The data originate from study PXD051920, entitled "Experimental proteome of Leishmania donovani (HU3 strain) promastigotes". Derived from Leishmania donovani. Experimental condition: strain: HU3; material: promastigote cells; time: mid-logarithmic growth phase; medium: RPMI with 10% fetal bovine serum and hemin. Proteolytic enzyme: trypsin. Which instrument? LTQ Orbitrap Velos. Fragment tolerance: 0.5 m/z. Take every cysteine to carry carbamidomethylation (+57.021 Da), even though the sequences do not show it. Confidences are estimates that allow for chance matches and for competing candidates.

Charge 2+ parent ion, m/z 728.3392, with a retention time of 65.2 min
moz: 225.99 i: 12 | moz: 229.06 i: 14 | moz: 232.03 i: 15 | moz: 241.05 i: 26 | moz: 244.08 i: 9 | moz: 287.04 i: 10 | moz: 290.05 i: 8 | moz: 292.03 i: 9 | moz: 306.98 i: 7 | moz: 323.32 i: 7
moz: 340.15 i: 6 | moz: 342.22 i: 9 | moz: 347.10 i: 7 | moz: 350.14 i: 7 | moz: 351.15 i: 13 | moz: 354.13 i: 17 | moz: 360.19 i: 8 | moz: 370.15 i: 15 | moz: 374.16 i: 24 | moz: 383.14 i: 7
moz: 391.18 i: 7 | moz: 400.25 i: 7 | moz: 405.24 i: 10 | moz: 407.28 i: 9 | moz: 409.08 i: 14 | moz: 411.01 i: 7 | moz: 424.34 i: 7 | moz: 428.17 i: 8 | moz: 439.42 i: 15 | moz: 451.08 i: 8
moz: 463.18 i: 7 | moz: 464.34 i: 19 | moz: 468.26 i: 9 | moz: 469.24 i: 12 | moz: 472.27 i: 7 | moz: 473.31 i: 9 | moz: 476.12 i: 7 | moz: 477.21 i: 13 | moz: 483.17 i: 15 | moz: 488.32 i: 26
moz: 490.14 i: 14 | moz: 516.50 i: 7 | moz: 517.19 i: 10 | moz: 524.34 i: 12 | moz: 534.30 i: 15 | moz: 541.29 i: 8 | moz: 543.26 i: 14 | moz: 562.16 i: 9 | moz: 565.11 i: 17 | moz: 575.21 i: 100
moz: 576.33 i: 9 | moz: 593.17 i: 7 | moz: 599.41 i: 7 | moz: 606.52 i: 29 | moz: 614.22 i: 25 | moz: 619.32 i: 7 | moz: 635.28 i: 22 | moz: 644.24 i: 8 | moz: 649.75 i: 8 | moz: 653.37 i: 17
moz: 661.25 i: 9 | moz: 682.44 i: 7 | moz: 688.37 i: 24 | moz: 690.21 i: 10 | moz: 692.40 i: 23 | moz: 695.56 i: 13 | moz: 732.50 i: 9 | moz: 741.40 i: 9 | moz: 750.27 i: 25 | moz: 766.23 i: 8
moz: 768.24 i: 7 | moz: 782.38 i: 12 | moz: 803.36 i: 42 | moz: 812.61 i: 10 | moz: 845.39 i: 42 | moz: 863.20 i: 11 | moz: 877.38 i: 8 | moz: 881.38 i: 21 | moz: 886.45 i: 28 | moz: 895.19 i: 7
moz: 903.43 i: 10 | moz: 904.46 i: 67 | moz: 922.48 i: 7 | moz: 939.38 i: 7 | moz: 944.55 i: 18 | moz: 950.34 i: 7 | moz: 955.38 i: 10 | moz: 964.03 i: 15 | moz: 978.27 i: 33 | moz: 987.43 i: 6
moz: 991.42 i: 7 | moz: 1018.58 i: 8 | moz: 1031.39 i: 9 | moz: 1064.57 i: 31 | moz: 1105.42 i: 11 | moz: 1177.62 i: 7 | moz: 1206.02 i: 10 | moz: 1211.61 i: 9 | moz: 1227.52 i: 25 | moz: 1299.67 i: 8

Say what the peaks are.
mz,ion
232.03,y2 +GR
360.19,y3 +Q
488.32,y4 +Q
575.21,y5 +S
688.37,y6 +L
803.36,y7 +D
904.46,y8 +T
1064.57,y9 +C
1227.52,y10 +Y
229.06,b2 +EV
653.37,b5 +YCT
768.24,b6 +D
881.38,b7 +L
342.22,y3-H2O
886.45,y8-H2O
374.16,b3-H2O
534.30,b4-H2O
635.28,b5-H2O
750.27,b6-H2O
950.34,b8-H2O
576.33,y5 isotope

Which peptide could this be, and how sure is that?
EVYCTDLSQQGR (confidence 0.99)

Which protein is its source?
Kinesin-like protein (CGC20_9195, A0A3S5H751), residues 437 to 448; it is shared, with other genes numbering 1.

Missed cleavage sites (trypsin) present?
Missed cleavages: none.

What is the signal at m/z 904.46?
m/z 904.46 is identified as y8, representing the last 8 residues (TDLSQQGR), charge 1+.